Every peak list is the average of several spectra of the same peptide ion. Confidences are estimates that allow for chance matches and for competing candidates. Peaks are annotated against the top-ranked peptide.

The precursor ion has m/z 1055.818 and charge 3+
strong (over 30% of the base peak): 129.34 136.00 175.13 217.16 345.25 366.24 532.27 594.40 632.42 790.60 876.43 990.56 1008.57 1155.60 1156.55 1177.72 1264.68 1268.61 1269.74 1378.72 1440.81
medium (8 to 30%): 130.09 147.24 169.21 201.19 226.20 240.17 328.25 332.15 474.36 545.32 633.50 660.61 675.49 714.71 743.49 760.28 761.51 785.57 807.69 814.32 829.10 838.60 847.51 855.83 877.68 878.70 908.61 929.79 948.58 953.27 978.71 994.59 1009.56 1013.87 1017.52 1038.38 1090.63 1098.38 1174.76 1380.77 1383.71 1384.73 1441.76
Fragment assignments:
- y2 +PT, 217.16
- y3 +K, 345.25
- y4 +E, 474.36
- y5 +A, 545.32
- y6 +S, 632.42
- y8 +DE, 876.43
- y10 +TI, 1090.63
- y11 +S, 1177.72
- y12 +S, 1264.68
- y13 +N, 1378.72
- y28+++, 1017.52
- b3 +DLH, 366.24
- b4++ +L, 240.17
- b5 +D, 594.40
- b9, 1008.57
- b10 +F, 1155.60
- b11 +L, 1268.61
- b12 +D, 1383.71
- b13 +G, 1440.81
- b19++, 1038.38
- y3-NH3, 328.25
- y7-H2O, 743.49
- b9-H2O, 990.56
- b14-H2O++, 785.57
- b15-H2O++, 829.10
- a2, 201.19
- b9 M+1, 1009.56
- b11 M+1, 1269.74
- b12 M+1, 1384.73
- b13 M+1, 1441.76
Suggested sequence: DLHLDPDSDFLDGFSINSSTIDESAEKPT
Certainty: 99%
Modified residues: none | Chemical formula: C136H205N33O54 | Theoretical neutral mass: 3164.4310 Da | Share of listed intensity explained: 54% | Order not fixed by the main ion series: L2-H3, P6-D9, F14-I16, T20-I21, D22-E23, P28-T29

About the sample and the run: Source species: Zea mays. Dissociation method: HCD. Fragment masses are of low resolution, good to about 0.5 m/z.